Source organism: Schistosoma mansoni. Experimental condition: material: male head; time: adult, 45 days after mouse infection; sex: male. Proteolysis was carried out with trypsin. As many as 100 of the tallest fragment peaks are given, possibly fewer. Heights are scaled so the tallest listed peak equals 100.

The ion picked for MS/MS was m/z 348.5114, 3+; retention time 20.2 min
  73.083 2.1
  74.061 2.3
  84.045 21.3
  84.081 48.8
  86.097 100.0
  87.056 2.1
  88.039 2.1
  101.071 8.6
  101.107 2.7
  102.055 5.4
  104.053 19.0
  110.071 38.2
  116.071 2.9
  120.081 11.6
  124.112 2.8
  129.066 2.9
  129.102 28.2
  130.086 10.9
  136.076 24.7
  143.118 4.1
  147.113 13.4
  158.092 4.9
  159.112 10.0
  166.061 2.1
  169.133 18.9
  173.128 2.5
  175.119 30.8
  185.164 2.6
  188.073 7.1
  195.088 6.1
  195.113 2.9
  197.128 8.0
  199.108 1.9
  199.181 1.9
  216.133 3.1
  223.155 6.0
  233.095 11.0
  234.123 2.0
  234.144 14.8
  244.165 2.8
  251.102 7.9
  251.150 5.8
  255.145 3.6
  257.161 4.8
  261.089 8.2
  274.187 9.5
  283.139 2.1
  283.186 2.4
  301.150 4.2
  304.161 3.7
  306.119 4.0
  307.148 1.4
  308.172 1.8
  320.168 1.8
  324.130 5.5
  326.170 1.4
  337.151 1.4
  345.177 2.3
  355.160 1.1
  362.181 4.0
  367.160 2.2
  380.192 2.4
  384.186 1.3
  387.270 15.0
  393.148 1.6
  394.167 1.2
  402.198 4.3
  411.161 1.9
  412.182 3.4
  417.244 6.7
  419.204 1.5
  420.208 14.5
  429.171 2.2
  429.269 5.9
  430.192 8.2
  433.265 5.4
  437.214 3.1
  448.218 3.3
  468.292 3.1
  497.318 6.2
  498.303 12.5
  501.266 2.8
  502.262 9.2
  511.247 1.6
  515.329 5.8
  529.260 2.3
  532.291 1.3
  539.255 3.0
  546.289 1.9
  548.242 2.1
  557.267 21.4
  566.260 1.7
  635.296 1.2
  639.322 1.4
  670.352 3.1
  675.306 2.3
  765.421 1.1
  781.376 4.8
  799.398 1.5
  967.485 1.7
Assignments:
86.097: immonium L/I
84.081: immonium K-NH3
110.071: immonium H
129.102: y1-H2O
557.267: y5
84.045: immonium E-H2O
104.053: immonium M
234.144: y2
420.208: y4
147.113: y1
130.086: y1-NH3
324.130: internal-HGE
102.055: immonium E
781.376: y7-H2O
402.198: y4-H2O
306.119: internal-HGE-H2O
362.181: internal-ELH-H2O
437.214: internal-ELHG
670.352: y6
216.133: y2-H2O
539.255: y5-H2O
101.107: immonium K
380.192: internal-ELH
74.061: y1++
345.177: y3-H2O
411.161: internal-HGES
308.172: internal-LHG
799.398: y7
Rank 1: LMELHGESK, 99%
Formula: C44H74N12O15S
Theoretical neutral mass: 1042.5117 Da
Precursor mass error: +0.6 ppm
Matched intensity: 52%
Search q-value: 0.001
Protein match: Small ribosomal subunit protein eS1 (G4M051)
Protein positions: 229-237
Protein's organism: Schistosoma mansoni
Stretches of unproven order: L1-M2, G6-E7
Likely co-fragmented peptide: KGDEVQIVR/3 at m/z 348.53, with y1 175.119, y2 274.187, b3 301.150, y3 387.270, b4 430.192, y4 515.329, b5 529.260